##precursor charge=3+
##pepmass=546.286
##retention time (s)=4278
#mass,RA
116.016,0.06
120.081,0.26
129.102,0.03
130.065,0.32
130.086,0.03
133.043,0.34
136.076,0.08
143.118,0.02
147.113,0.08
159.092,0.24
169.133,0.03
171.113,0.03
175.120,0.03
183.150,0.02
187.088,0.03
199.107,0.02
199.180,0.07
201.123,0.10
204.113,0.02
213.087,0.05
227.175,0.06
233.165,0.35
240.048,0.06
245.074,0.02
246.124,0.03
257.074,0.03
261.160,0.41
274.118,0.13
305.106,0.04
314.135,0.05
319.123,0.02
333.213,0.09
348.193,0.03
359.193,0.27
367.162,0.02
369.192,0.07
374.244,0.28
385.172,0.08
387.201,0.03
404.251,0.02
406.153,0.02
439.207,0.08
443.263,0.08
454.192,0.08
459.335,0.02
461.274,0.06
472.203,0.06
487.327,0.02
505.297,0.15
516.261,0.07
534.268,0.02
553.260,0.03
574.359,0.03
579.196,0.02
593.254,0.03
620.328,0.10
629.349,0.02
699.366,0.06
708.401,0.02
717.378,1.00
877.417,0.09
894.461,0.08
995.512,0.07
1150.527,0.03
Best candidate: LFLISWC[+57.0215]PDTASVK, 99%
Elemental formula: C76H117N17O21S | Theoretical neutral mass: 1635.8331 Da | Protein match: ADF-H domain-containing protein (PSYICH_LOCUS6932, A0A9P0CVM0) | Location: 89-102 | Taxon: Psylliodes chrysocephalus | Order not fixed by the main ion series: L1-F2, S12-V13
Peak labels: imm. F = 120.081, y1-H2O = 129.102, y1-NH3 = 130.086, imm. C(cam) = 133.043, y1 = 147.113, imm. W = 159.092, LI-CO internal = 199.180, IS internal = 201.123, PD internal = 213.087, LI internal = 227.175, a2 = 233.165, SW-CO internal = 246.124, b2 = 261.160, SW internal = 274.118, PDT internal = 314.135, y3 = 333.213, y7²⁺ = 359.193, ISW-H2O internal = 369.192, b3 = 374.244, PDTA internal = 385.172, ISW internal = 387.201, y4 = 404.251, y8²⁺ = 439.207, a4 = 459.335, FLIS internal = 461.274, PDTAS internal = 472.203, b4 = 487.327, y5 = 505.297, b5 = 574.359, y6 = 620.328, y7-H2O = 699.366, y7 = 717.378, y8 = 877.417, y10 = 1150.527

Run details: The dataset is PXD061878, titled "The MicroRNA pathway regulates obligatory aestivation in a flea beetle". Derived from Psylliodes chrysocephalus. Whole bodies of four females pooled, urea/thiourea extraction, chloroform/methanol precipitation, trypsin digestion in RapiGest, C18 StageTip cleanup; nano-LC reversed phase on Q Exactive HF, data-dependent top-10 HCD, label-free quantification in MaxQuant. Recorded for this sample: material: whole body, adult females (pool of 4). The peptides result from digestion with trypsin. The peptide ions were fragmented by HCD.